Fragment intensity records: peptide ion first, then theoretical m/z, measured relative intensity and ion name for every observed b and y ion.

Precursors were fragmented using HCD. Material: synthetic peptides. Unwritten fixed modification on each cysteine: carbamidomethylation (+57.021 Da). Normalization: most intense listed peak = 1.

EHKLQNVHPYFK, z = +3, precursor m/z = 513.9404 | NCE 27
(147.113,0.202)[y1] (267.109,0.440)[b2] (277.652,0.041)[y4^2] (294.181,0.168)[y2]
(346.182,0.126)[y5^2] (375.698,0.009)[b6^2] (395.204,0.049)[b3] (395.716,0.047)[y6^2]
(425.233,0.043)[b7^2] (452.737,0.049)[y7^2] (457.245,0.078)[y3] (493.762,0.205)[b8^2]
(516.767,0.162)[y8^2] (542.288,0.021)[b9^2] (554.297,0.858)[y4] (573.309,0.430)[y9^2]
(623.820,0.088)[b10^2] (636.346,0.023)[b5] (637.356,1.000)[y10^2] (691.356,0.253)[y5]
(697.354,0.250)[b11^2] (705.886,0.047)[y11^2] (750.389,0.024)[b6] (790.425,0.038)[y6]
(849.458,0.050)[b7] (904.468,0.086)[y7] (986.517,0.028)[b8] (1032.526,0.012)[y8]
(1145.610,0.010)[y9]

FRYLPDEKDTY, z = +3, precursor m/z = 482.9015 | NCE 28
(182.081,0.211)[y1] (234.124,0.029)[b3^2] (283.129,0.028)[y2] (290.666,0.017)[b4^2]
(304.177,0.132)[b2] (339.192,0.043)[b5^2] (396.706,0.013)[b6^2] (398.156,0.004)[y3]
(434.190,0.572)[y7^2] (467.240,0.447)[b3] (525.274,0.007)[b8^2] (526.251,0.111)[y4]
(580.324,1.000)[b4] (582.788,0.104)[b9^2] (633.312,0.190)[b10^2] (655.293,0.177)[y5]
(677.377,0.006)[b5] (770.320,0.258)[y6] (792.404,0.095)[b6] (867.373,0.283)[y7]
(921.446,0.044)[b7] (1049.542,0.007)[b8]

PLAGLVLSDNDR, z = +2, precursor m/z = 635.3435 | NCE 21
(175.119,0.126)[y1] (211.144,0.662)[b2] (282.181,0.426)[b3] (339.203,0.218)[b4]
(404.189,0.132)[y3] (452.287,0.789)[b5] (519.216,0.173)[y4] (530.275,0.063)[y10^2]
(551.355,0.752)[b6] (586.817,0.082)[y11^2] (606.248,0.682)[y5] (664.439,0.418)[b7]
(719.332,1.000)[y6] (751.471,0.090)[b8] (818.400,0.830)[y7] (866.498,0.060)[b9]
(931.484,0.118)[y8] (988.506,0.386)[y9] (1059.543,0.750)[y10] (1095.568,0.064)[b11]
(1172.627,0.068)[y11]

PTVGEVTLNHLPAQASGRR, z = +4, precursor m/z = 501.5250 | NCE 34
(130.085,0.142)[y3^3] (175.119,0.373)[y1] (199.108,0.385)[b2] (273.659,0.024)[y5^2]
(298.176,0.028)[b3] (355.198,0.034)[b4] (364.872,0.110)[y10^3] (402.887,0.090)[y11^3]
(421.733,1.000)[y8^2] (440.581,0.026)[y12^3] (474.264,0.236)[y13^3] (478.275,0.321)[y9^2]
(484.240,0.180)[b5] (507.287,0.175)[y14^3] (524.775,0.083)[b10^2] (546.311,0.040)[y5]
(546.805,0.353)[y10^2] (550.301,0.093)[y15^3] (569.308,0.346)[y16^3] (581.317,0.057)[b11^2]
(583.309,0.079)[b6] (602.331,0.140)[y17^3] (603.826,0.509)[y11^2] (610.327,0.048)[b18^3]
(660.368,0.386)[y12^2] (674.369,0.069)[y6] (684.356,0.071)[b7] (710.892,0.607)[y13^2]
(760.426,0.334)[y14^2] (824.948,0.077)[y15^2] (842.459,0.127)[y8] (853.458,0.733)[y16^2]

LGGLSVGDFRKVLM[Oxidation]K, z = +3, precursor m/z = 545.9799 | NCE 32
(147.113,0.028)[y1] (171.113,0.208)[b2] (228.134,0.236)[b3] (294.148,0.057)[y2]
(341.218,0.022)[b4] (407.232,0.039)[y3] (469.286,0.149)[y7^2] (506.301,0.012)[y4]
(526.800,0.009)[y8^2] (555.310,0.120)[y9^2] (604.845,0.122)[y10^2] (615.354,0.012)[b12^2]
(634.396,0.009)[y5] (648.361,0.545)[y11^2] (704.903,0.085)[y12^2] (733.413,0.403)[y13^2]
(761.924,1.000)[y14^2] (937.565,0.041)[y7] (1052.592,0.007)[y8] (1109.614,0.068)[y9]
(1208.682,0.011)[y10] (1229.700,0.022)[b12] (1295.714,0.008)[y11]

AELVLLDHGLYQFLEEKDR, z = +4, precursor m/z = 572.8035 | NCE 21
(175.119,0.008)[y1] (201.087,0.333)[b2] (209.624,0.001)[y3^2] (274.145,0.004)[y4^2]
(290.146,0.002)[y2] (314.171,0.091)[b3] (338.667,0.002)[y5^2] (395.209,0.004)[y6^2]
(413.239,0.031)[b4] (418.241,0.002)[y3] (446.250,0.001)[b8^2] (468.743,0.004)[y7^2]
(474.761,0.001)[b9^2] (512.260,0.010)[y12^3] (526.324,0.008)[b5] (531.303,0.001)[b10^2]
(532.772,0.002)[y8^2] (547.283,0.005)[y4] (550.602,0.023)[y13^3] (588.297,0.084)[y14^3]
(614.304,0.012)[y9^2] (625.992,0.326)[y15^3] (639.408,0.002)[b6] (659.014,0.393)[y16^3]
(670.846,0.002)[y10^2] (676.326,0.012)[y5] (676.864,0.003)[b12^2] (696.709,1.000)[y17^3]
(699.357,0.018)[y11^2] (739.723,0.058)[y18^3] (767.886,0.010)[y12^2] (789.410,0.005)[y6]
(825.400,0.017)[y13^2] (881.942,0.014)[y14^2] (935.983,0.001)[b16^2] (936.479,0.003)[y7]
(938.484,0.019)[y15^2] (988.018,0.002)[y16^2] (1061.599,0.001)[b10]

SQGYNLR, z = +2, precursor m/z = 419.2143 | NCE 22
(175.119,0.022)[y1] (216.098,0.347)[b2] (273.119,0.035)[b3] (283.158,0.003)[y4^2]
(288.203,0.016)[y2] (375.698,0.035)[y6^2] (402.246,0.047)[y3] (436.183,0.004)[b4]
(565.309,0.065)[y4] (622.331,1.000)[y5] (663.310,0.003)[b6] (750.389,0.006)[y6]

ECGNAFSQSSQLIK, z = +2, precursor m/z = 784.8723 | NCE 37
(147.113,0.652)[y1] (260.197,0.456)[y2] (290.081,0.358)[b2] (347.102,0.112)[b3]
(373.281,0.418)[y3] (461.145,0.056)[b4] (501.340,0.226)[y4] (532.182,0.117)[b5]
(588.372,0.373)[y5] (640.336,0.034)[y12^2] (675.404,0.601)[y6] (679.250,0.040)[b6]
(803.462,0.219)[y7] (890.494,1.000)[y8] (1037.563,0.544)[y9] (1108.600,0.220)[y10]
(1222.643,0.056)[y11] (1279.664,0.146)[y12]

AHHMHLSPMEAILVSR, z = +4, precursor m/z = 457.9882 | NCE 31
(175.119,0.171)[y1] (181.113,0.012)[y3^2] (209.103,0.156)[b2] (237.655,0.047)[y4^2]
(262.151,0.233)[y2] (346.162,0.041)[b3] (361.219,0.678)[y3] (364.176,0.012)[b6^2]
(391.176,0.089)[b10^3] (407.693,0.135)[b7^2] (456.219,0.211)[b8^2] (459.758,0.030)[y8^2]
(474.303,1.000)[y4] (477.203,0.033)[b4] (521.739,0.189)[b9^2] (586.260,0.561)[b10^2]
(587.388,0.135)[y5] (614.262,0.053)[b5] (621.779,0.440)[b11^2] (658.425,0.044)[y6]
(727.346,0.079)[b6] (814.378,0.167)[b7] (918.508,0.026)[y8] (1042.471,0.014)[b9]
(1242.551,0.029)[b11]

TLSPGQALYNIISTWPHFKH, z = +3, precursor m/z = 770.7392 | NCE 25
(156.077,0.262)[y1] (215.139,0.825)[b2] (284.172,0.060)[y2] (302.171,0.398)[b3]
(333.180,0.047)[y5^2] (399.224,0.012)[b4] (426.219,0.022)[y6^2] (431.240,0.054)[y3]
(476.743,0.018)[y7^2] (520.259,0.060)[y8^2] (568.299,0.033)[y4] (576.801,0.059)[y9^2]
(584.304,0.019)[b6] (633.343,0.034)[y10^2] (655.341,0.019)[b7] (665.352,0.403)[y5]
(690.365,0.056)[y11^2] (768.425,0.019)[b8] (771.896,0.249)[y12^2] (828.438,0.130)[y13^2]
(851.431,0.097)[y6] (863.957,0.278)[y14^2] (927.986,0.215)[y15^2] (931.488,0.014)[b9]
(952.479,0.066)[y7] (956.497,0.231)[y16^2] (1005.023,1.000)[y17^2] (1039.511,0.281)[y8]
(1045.531,0.026)[b10] (1048.539,0.740)[y18^2] (1152.595,0.134)[y9] (1158.615,0.030)[b11]
(1265.679,0.023)[y10] (1379.722,0.040)[y11] (1542.785,0.033)[y12] (1655.869,0.011)[y13]
(1726.906,0.018)[y14]

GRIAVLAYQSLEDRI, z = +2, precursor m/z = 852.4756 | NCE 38
(214.130,0.412)[b2] (288.203,1.000)[y2] (403.230,0.373)[y3] (497.319,0.155)[b5]
(610.404,0.187)[b6] (681.441,0.357)[b7] (786.928,0.205)[b14^2] (844.504,0.343)[b8]
(972.562,0.197)[b9] (1023.511,0.300)[y8] (1059.595,0.300)[b10] (1094.548,0.736)[y9]
(1207.632,0.561)[y10] (1301.721,0.259)[b12] (1377.737,0.272)[y12] (1416.748,0.417)[b13]
(1490.821,0.229)[y13]

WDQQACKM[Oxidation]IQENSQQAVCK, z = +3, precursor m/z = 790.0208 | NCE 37
(147.113,0.178)[y1] (302.114,0.165)[b2] (307.143,1.000)[y2] (406.212,0.252)[y3]
(430.172,0.165)[b3] (459.200,0.050)[b7^2] (477.249,0.290)[y4] (558.231,0.061)[b4]
(605.308,0.144)[y5] (629.268,0.111)[b5] (790.382,0.391)[y13^2] (820.398,0.154)[y7]
(917.393,0.112)[b7] (934.441,0.141)[y8] (1063.484,0.060)[y9] (1191.542,0.062)[y10]

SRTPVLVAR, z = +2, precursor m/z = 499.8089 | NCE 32
(175.119,0.725)[y1] (244.140,0.287)[b2] (246.156,0.082)[y2] (327.719,0.171)[y6^2]
(345.188,0.121)[b3] (345.224,0.071)[y3] (377.235,0.035)[b7^2] (378.242,0.088)[y7^2]
(456.293,0.051)[y8^2] (458.309,0.182)[y4] (541.309,0.196)[b5] (557.377,0.098)[y5]
(654.430,1.000)[y6] (753.462,0.297)[b7] (755.477,0.576)[y7] (824.499,0.282)[b8]